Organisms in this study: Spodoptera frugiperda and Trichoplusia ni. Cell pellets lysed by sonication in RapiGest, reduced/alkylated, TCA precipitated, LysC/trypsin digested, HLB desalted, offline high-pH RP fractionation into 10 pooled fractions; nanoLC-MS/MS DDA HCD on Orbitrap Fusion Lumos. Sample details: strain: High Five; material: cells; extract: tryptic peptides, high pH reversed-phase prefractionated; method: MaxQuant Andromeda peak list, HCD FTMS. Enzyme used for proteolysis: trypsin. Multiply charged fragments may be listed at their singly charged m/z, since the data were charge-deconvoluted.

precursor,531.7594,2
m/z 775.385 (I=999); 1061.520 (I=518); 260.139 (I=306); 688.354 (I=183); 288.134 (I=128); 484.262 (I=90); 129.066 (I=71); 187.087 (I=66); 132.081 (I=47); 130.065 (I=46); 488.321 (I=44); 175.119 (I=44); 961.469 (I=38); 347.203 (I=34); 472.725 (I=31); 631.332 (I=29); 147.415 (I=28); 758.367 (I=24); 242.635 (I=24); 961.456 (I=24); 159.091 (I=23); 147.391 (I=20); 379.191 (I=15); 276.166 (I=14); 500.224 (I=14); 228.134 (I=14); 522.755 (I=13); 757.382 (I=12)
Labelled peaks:
- 159.091: W immonium
- 175.119: y1
- 242.635: y4 2+
- 260.139: a2
- 276.166: y2
- 288.134: b2
- 347.203: y3
- 379.191: y7-H2O 2+
- 472.725: y8-NH3 2+
- 484.262: y4
- 522.755: precursor-H2O 2+
- 631.332: y5
- 688.354: y6
- 775.385: y7
- 961.469: y8
First choice: TWSGFHATR - very high, 99%
PTMs: none; Elemental formula: C48H67N15O13; Calculated monoisotopic mass: 1061.5043 Da; Precursor mass error: -0.0 ppm; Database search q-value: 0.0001; From protein: Beta-1,3-glucosyltransferase isoform X2 (LOC113508822, A0A7E5X3H9); Residues: 250-258; Stretches of unproven order: none